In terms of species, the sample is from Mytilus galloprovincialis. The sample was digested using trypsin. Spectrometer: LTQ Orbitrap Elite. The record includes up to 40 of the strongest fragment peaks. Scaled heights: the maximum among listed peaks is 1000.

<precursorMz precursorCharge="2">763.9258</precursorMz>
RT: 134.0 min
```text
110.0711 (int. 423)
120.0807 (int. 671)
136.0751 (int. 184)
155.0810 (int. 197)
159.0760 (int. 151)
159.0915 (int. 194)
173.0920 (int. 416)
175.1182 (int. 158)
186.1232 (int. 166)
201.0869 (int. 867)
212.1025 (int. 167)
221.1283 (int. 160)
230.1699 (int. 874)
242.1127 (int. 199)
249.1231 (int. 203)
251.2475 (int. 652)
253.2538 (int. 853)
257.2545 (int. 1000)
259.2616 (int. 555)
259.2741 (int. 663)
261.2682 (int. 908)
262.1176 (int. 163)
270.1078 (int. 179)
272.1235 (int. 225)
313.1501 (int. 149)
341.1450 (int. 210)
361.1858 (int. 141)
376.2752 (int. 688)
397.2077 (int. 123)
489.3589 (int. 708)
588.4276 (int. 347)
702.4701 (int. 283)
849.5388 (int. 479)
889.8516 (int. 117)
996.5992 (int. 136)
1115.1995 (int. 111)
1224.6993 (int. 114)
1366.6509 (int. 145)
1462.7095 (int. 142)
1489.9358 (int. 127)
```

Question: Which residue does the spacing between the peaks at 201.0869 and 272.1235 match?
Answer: The interval measures 71.0366 and matches alanine (A), residue mass 71.0371.

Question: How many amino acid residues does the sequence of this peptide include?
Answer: A total of 12 residues.

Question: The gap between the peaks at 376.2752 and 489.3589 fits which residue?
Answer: That is a gap of 113.0837, so it matches leucine or isoleucine (L/I) (residue mass 113.0841).

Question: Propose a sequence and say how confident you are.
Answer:
* AEASATFFNVIK[+229.1629] 0.99

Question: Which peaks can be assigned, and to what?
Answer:
- 230.1699: cleaved tag
- 201.0869: b2
- 489.3589: y2
- 376.2752: y1
- 120.0807: imm. F
- 849.5388: y5
- 173.0920: a2
- 588.4276: y3
- 702.4701: y4
- 272.1235: b3
- 341.1450: b4-H2O
- 361.1858: internal-FNV
- 996.5992: y6